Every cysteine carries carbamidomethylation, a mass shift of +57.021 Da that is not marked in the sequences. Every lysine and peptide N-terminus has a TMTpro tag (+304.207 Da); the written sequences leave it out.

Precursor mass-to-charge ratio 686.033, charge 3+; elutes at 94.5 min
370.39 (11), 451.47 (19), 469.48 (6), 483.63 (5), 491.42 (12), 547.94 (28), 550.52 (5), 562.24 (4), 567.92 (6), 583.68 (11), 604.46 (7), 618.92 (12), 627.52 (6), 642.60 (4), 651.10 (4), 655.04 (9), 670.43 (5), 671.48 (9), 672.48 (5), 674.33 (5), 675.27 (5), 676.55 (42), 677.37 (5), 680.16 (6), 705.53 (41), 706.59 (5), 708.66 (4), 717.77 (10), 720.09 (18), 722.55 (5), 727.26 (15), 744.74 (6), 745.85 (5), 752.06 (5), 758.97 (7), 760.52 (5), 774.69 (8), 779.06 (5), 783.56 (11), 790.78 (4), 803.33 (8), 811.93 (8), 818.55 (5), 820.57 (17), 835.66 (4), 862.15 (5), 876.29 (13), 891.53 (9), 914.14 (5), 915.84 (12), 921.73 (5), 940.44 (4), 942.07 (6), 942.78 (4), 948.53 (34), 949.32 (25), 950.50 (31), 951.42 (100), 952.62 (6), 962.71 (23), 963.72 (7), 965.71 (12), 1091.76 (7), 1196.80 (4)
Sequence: YRDLIEAADTIGQMR
P(correct): 99%
Mods: only the fixed ones; Explained intensity: 41%; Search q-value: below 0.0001; Taxon: Homo sapiens; Residues whose order the peaks leave open: Y1-D3, M14-R15
Ions assigned:
370.39 11 b3++
451.47 19 none
469.48 6 none
483.63 5 none
491.42 12 y4
547.94 28 b6++
550.52 5 none
562.24 4 none
567.92 6 none
583.68 11 b7++
604.46 7 y5
618.92 12 b8++
627.52 6 none
642.60 4 none
651.10 4 none
655.04 9 none
670.43 5 none
671.48 9 none
672.48 5 none
674.33 5 none
675.27 5 none
676.55 42 b9++
677.37 5 none
680.16 6 none
705.53 41 y6
706.59 5 y6 iso1
708.66 4 none
717.77 10 none
720.09 18 none
722.55 5 b3-NH3
727.26 15 b10++
744.74 6 none
745.85 5 none
752.06 5 none
758.97 7 none
760.52 5 none
774.69 8 none
779.06 5 none
783.56 11 b11++
790.78 4 none
803.33 8 none
811.93 8 b12++
818.55 5 none
820.57 17 y7
835.66 4 b4-NH3
862.15 5 none
876.29 13 b13++
891.53 9 y8
914.14 5 none
915.84 12 none
921.73 5 none
940.44 4 none
942.07 6 none
942.78 4 none
948.53 34 none
949.32 25 none
950.50 31 none
951.42 100 none
952.62 6 none
962.71 23 y9
963.72 7 y9 iso1
965.71 12 b5
1091.76 7 y10
1196.80 4 none

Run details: Source organism: Homo sapiens. Proteins were digested with trypsin. The experiment used CID for fragmentation. MS2 resolution: low (0.5 m/z tolerance).